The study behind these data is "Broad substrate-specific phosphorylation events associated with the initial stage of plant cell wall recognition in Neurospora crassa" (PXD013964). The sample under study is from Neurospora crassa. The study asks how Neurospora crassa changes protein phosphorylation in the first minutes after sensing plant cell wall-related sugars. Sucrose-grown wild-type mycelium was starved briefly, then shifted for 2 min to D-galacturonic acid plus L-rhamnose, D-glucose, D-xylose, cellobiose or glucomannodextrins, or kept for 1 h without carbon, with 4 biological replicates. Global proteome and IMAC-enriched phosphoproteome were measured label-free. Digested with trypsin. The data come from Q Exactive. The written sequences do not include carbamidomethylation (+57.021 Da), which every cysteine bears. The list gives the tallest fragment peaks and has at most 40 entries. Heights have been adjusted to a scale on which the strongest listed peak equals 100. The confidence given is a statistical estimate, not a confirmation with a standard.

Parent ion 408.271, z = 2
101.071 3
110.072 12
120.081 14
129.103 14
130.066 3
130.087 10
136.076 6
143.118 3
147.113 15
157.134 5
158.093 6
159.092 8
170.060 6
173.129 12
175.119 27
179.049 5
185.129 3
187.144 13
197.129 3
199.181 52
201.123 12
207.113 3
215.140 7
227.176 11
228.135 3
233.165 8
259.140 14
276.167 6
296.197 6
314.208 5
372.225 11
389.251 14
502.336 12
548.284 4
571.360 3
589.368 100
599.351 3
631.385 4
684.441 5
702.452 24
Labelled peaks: y1+ +R = 175.12, y2+ +T = 276.17, y3+ +L = 389.25, y4+ +I = 502.34, y5+ +S = 589.37, y6+ +L = 702.45, b2+ +IL = 227.18, b3+ +S = 314.21, y1-NH3+ = 158.09, y2-NH3+ = 259.14, y3-NH3+ = 372.23, y5-H2O+ = 571.36, y6-H2O+ = 684.44, b3-H2O+ = 296.20, a2+ = 199.18, int(LS-CO) = 173.13, int(LT-CO) = 187.14, int(LT-H2O) = 197.13, int(LS) = 201.12, int(LT) = 215.14
First choice: ILSILTR (prob. 99%)
Elemental formula: C37H70N10O10
Explained intensity: 72%
Source protein: Peroxisomal membrane protein (pex3, Q7SBJ5)
Protein positions: 483-489
Species: Neurospora crassa
Observed mass: 814.527 Da